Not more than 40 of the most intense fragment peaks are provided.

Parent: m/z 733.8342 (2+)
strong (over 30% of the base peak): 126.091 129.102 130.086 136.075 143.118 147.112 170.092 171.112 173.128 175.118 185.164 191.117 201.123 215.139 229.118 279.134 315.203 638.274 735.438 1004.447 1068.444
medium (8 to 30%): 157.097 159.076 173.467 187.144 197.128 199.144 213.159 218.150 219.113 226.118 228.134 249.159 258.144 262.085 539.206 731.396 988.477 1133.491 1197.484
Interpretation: IGVESDDIVM[+15.9949]C[+57.0215]GR [0.99]
Modified residues: oxidation on M10 and carbamidomethylation on C11
Formula: C58H99N17O23S2
Theoretical neutral mass: 1465.6541 Da
Intensity explained: 21%
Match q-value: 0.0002
Observed mass: 1465.654 Da
Matched peaks: 175.12 (y1) | 539.21 (y4) | 638.27 (y5) | 1068.44 (y9) | 1197.48 (y10) | 171.11 (b2) | 1004.45 (y9-CH4SO) | 1133.49 (y10-CH4SO) | 143.12 (a2)

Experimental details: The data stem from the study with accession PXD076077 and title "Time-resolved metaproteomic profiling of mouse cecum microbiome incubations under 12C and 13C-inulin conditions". The sample was digested using trypsin. Acquisition details: instrument Orbitrap Fusion, fragmentation HCD.